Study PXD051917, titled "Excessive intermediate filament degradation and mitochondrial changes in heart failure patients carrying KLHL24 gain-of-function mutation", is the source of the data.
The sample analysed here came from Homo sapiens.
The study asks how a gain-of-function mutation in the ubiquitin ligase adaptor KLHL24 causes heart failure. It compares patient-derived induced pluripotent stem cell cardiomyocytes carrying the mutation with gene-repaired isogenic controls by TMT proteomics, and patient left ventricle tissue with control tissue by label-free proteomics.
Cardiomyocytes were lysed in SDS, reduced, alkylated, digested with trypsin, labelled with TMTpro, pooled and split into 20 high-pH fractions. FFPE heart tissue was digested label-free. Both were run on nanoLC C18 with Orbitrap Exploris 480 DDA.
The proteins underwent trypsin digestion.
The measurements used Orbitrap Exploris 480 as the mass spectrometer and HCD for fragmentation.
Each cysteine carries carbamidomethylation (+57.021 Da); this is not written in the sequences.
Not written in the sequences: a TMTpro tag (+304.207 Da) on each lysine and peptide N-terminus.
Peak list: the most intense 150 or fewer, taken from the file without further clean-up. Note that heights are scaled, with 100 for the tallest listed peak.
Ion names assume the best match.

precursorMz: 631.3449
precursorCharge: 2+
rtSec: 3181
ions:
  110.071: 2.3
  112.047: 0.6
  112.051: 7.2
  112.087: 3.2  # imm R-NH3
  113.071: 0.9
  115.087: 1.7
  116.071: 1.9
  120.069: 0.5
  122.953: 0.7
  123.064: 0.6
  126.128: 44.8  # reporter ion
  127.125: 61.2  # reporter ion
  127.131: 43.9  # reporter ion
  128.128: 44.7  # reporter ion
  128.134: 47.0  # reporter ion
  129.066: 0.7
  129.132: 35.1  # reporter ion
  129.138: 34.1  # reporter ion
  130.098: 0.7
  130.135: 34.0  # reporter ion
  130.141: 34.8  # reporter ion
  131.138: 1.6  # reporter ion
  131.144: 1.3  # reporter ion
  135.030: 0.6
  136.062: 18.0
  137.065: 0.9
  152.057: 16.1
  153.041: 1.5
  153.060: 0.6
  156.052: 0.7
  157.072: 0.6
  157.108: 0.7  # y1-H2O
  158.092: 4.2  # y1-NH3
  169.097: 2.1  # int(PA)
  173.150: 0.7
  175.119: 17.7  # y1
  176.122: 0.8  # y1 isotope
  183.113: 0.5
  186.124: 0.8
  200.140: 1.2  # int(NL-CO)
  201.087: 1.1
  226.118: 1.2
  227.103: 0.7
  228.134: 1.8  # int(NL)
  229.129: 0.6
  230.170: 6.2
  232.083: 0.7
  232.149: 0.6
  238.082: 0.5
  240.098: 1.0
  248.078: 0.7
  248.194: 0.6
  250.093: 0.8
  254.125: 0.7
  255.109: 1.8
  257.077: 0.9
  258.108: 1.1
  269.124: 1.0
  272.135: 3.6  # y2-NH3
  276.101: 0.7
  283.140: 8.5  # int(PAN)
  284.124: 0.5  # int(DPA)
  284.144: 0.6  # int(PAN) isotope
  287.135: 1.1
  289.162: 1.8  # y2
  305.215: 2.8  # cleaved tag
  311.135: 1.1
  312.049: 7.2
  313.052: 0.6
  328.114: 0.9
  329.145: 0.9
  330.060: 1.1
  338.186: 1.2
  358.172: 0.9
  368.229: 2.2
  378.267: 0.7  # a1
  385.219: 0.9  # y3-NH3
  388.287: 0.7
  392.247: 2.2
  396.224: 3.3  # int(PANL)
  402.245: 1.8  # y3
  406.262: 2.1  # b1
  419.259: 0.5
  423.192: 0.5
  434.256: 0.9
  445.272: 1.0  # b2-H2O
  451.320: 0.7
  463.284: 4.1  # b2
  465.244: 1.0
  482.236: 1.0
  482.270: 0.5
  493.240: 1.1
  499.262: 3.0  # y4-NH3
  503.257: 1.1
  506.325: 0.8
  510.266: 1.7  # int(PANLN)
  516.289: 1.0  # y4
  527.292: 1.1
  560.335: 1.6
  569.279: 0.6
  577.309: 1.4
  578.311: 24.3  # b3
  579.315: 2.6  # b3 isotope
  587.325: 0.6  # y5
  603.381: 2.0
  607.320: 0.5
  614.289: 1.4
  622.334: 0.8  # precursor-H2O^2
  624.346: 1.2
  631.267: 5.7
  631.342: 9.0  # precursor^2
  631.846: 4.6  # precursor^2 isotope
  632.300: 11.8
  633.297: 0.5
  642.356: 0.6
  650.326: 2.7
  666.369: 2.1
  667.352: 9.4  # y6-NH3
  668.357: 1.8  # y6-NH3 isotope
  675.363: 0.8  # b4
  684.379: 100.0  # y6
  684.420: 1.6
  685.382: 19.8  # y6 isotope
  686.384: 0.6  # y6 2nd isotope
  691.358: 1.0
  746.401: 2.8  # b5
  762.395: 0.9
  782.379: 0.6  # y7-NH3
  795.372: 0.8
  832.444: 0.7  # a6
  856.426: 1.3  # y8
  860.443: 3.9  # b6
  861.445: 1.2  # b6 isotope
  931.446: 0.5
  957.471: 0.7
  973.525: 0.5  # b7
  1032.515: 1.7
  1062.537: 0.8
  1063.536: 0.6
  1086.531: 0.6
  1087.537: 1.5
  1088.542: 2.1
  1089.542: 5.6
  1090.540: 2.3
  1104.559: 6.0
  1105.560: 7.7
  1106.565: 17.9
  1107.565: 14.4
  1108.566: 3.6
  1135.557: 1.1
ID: TGDPANLNR (near certain, 99%)
Modified residues: only the fixed ones; Theoretical neutral mass: 1260.6747 Da; Bonds covered: 8 of 8; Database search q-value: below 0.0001; Precursor neutral mass: 1260.675 Da